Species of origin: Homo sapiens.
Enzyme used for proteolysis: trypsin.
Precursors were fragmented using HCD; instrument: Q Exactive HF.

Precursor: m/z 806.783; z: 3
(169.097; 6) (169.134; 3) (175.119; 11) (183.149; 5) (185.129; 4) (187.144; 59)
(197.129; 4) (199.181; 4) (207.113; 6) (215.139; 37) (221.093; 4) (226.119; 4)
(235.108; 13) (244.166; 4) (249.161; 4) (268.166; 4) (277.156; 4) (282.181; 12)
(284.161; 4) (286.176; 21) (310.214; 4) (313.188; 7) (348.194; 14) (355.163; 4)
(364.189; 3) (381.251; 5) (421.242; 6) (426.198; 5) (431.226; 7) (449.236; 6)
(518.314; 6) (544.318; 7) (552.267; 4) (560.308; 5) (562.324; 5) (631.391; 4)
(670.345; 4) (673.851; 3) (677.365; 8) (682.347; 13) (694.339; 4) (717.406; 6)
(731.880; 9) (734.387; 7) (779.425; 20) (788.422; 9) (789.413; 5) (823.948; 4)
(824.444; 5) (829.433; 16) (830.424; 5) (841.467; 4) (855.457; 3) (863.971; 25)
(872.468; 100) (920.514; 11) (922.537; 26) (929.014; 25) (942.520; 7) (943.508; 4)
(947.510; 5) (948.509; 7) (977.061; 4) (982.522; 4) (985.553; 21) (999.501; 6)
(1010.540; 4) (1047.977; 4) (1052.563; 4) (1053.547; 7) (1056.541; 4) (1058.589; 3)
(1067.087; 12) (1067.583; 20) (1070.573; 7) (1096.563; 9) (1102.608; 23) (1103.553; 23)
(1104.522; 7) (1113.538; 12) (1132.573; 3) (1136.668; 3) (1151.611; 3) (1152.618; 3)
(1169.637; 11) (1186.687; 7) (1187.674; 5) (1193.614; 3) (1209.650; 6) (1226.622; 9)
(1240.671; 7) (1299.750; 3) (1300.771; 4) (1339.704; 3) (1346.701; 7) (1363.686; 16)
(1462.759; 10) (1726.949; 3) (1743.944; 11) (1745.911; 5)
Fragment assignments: {"y1": 175.119, "y5": 677.365, "y7": 999.501, "y8": 1113.538, "y9": 1226.622, "y10": 1363.686, "y10 2+": 682.347, "y11": 1462.759, "y11 2+": 731.880, "y12 2+": 788.422, "y13 2+": 823.948, "y14": 1743.944, "y14 2+": 872.468, "y15 2+": 929.014, "y16 2+": 985.553, "y17 2+": 1067.087, "y18 2+": 1102.608, "b2": 215.139, "b3": 286.176, "b4": 449.236, "b5": 562.324, "y12-H2O 2+": 779.425, "b2-H2O": 197.129, "b3-H2O": 268.166, "b4-H2O": 431.226, "b5-H2O": 544.318, "a2": 187.144, "a4": 421.242, "PA internal": 169.097, "LA internal": 185.129, "AY-CO internal": 207.113, "QP internal": 226.119, "AY internal": 235.108, "YL-CO internal": 249.161, "YL internal": 277.156, "LPA internal": 282.181, "LAY internal": 348.194, "PAIV internal": 381.251, "PAIVHI internal": 631.391, "y13 2+ isotope": 824.444, "y17 2+ isotope": 1067.583}
Candidate: TLAYLLPAIVHINH[+57.0215]QPYLER, low; else TLAYLLPAIVHINHQPYLE[+57.0215]R, very low
Localization is not certain.
Neutral mass: 2417.327 Da